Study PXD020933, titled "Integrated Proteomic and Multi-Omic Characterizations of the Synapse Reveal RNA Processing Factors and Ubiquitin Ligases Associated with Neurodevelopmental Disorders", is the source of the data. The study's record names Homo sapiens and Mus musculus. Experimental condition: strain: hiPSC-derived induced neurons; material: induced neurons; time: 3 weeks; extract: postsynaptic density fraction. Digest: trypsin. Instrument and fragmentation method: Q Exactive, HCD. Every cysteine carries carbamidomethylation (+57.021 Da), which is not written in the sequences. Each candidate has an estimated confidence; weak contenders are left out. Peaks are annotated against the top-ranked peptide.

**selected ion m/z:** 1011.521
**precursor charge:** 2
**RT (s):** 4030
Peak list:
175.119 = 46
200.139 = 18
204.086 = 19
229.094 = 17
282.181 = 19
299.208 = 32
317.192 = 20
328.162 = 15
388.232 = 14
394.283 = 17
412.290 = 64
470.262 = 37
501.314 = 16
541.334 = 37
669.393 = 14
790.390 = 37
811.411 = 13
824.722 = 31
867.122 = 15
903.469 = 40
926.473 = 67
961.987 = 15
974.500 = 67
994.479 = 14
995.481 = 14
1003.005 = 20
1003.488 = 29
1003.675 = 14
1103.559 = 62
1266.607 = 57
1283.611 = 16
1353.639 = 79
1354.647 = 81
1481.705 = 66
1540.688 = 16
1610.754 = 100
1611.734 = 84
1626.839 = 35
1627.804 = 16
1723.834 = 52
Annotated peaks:
m/z 175.119: y1
m/z 317.192: y3
m/z 388.232: y4
m/z 501.314: y5
m/z 790.390: y7
m/z 903.469: y8
m/z 974.500: y9
m/z 1103.559: y10
m/z 1266.607: y11
m/z 1353.639: y12
m/z 1481.705: y13
m/z 1610.754: y14
m/z 1723.834: y15
m/z 926.473: y16(2+)
m/z 961.987: y17(2+)
m/z 299.208: b3
m/z 412.290: b4
m/z 541.334: b5
m/z 669.393: b6
m/z 282.181: b3-NH3
m/z 394.283: b4-H2O
m/z 1003.005: parent-NH3(2+)
m/z 200.139: internal-AK
m/z 1354.647: y12 iso1
Assignment: VAKLEQSYEALCELAAAR
Reliability: 99%
Mods: only the fixed ones; Elemental formula: C87H144N24O29S; Explained intensity: 73%; Backbone bonds with an ion: 15 of 17; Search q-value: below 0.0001; Source protein: Spectrin beta chain, non-erythrocytic 2 (SPTBN2, O15020); Location: 616-633; Observed mass: 2021.027 Da